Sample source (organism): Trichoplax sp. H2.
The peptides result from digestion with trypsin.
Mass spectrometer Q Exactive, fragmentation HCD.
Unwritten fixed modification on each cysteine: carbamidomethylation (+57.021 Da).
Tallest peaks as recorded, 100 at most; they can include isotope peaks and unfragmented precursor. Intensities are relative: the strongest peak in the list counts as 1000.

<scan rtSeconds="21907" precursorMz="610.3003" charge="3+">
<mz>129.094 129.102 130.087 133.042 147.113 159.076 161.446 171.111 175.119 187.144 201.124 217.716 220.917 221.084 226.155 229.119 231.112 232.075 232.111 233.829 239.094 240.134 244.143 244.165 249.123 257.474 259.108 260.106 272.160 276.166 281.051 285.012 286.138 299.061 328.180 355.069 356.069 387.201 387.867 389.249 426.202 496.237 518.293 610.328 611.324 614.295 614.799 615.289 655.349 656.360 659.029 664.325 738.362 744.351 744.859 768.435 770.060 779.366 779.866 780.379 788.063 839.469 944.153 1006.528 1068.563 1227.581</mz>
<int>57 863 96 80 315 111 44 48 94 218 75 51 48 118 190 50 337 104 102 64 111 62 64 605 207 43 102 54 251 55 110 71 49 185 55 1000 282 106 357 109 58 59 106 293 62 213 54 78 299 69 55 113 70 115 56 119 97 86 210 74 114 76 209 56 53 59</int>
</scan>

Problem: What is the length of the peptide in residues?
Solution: A total of 16 residues.

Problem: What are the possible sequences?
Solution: {"TGIACVCNNAIHELTR": 0.99}

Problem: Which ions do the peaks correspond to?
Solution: 244.17: a3, 655.35: y5, 272.16: b3, 614.30: y10^2+, 768.44: y6, 159.08: b2, 389.25: y3, 518.29: y4, 175.12: y1, 779.37: y13^2+, 133.04: C(cam) immonium, 839.47: y7, 1227.58: y10, 276.17: y2, 328.18: y5^2+, 614.80: y10^2+ iso1

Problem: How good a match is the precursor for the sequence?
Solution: The deviation from the calculated m/z of 610.2979 is +3.9 ppm.

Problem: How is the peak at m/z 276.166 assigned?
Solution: The signal at m/z 276.166 corresponds to y2, namely the last 2 residues (TR), charge 1+.

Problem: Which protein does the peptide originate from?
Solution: Nucleolar protein 58 (TRIADDRAFT_30778, B3S885, Trichoplax adhaerens), residues 103 to 118.